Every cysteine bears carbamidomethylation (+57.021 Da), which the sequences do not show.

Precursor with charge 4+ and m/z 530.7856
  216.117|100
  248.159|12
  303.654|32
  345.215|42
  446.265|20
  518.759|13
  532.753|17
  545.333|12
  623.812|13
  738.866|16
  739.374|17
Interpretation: LRGNGQGDQHVTVNVVTPTK
Match confidence: fairly high
Formula: C89H150N30O30; Monoisotopic mass: 2119.1134 Da; Explained intensity: 45%; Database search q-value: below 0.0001; Precursor neutral mass: 2119.113 Da
Peaks accounted for:
  216.117|100 (?)
  248.159|12 (y2)
  303.654|32 (?)
  345.215|42 (y3)
  446.265|20 (y4)
  518.759|13 (?)
  532.753|17 (?)
  545.333|12 (y5)
  623.812|13 (b12-NH3++)
  738.866|16 (b14++)
  739.374|17 (y14-NH3++)

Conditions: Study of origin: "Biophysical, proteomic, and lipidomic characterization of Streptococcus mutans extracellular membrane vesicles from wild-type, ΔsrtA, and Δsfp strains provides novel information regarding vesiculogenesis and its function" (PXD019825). The sample was prepared from Streptococcus mutans serotype C. Sample conditions: material: cytoplasmic membrane; medium: Terleckyj defined medium; genotype: srtA deletion. Enzyme used for proteolysis: trypsin. MS used: Q Exactive HF.